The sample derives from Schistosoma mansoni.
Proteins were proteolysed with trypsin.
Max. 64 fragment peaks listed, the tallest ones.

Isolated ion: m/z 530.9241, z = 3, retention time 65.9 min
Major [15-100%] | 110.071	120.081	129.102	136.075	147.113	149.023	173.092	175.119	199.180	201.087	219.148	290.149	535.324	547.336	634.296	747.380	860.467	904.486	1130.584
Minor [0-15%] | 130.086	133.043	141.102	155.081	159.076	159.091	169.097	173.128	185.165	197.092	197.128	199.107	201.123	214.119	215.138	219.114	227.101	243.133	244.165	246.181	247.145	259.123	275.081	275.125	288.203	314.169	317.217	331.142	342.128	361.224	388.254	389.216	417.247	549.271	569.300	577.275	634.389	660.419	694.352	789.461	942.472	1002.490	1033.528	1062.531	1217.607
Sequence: VNC(+57.02)SPEDELFRPK
Certainty: almost certain
Modified residues: carbamidomethylation on C3; Formula: C68H107N19O23S; Calculated monoisotopic mass: 1589.7508 Da; Matched intensity: 27%; Cleavages seen: 10 of 12; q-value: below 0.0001; Neutral mass: 1589.750 Da; Order not fixed by the main ion series: V1-N2, F10-R11
Assignments:
147.113  y1 +K
244.165  y2 +P
547.336  y4 +FR
660.419  y5 +L
789.461  y6 +E
904.486  y7 +D
1033.528  y8 +E
1130.584  y9 +P
1217.607  y10 +S
214.119  b2 +VN
129.102  y1-H2O
130.086  y1-NH3
197.092  b2-NH3
342.128  internal-PED
120.081  immonium F
133.043  immonium C(cam)
Probable co-eluting peptide: AEIIGC(+57.02)LER, 2+, precursor 530.78. Ions: y1 175.119, b2 201.087, b3 314.169, y3 417.247, y4 577.275, y5 634.296, y6 747.380, y7 860.467